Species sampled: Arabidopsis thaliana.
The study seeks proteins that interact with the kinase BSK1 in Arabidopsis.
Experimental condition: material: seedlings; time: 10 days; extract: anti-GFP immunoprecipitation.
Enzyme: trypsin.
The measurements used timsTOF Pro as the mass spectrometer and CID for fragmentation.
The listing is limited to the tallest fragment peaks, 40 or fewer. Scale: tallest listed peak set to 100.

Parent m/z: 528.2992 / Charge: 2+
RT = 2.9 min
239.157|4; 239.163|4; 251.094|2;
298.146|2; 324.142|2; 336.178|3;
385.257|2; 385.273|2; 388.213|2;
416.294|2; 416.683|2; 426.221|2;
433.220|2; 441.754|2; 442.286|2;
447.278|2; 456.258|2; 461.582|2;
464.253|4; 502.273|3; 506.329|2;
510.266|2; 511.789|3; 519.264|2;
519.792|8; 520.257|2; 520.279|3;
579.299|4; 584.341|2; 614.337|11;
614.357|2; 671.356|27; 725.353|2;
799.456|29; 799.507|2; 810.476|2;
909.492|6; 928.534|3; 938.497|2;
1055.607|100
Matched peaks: 614.34 y6, 671.36 y7, 336.18 y7²⁺, 799.46 y8, 464.25 y9²⁺, 385.26 b3, 442.29 b4, 909.49 y9-H2O, 239.16 b2-H2O, 519.79 parent-NH3²⁺, 1055.61 parent, 298.15 int PEA
Top hit: KQKGPEAAAR
Confidence in the match: probable
Elemental formula: C44H78N16O14
Theoretical neutral mass: 1054.5883 Da
Measured neutral mass: 1054.584 Da
Residues the ladder does not order: P5-R10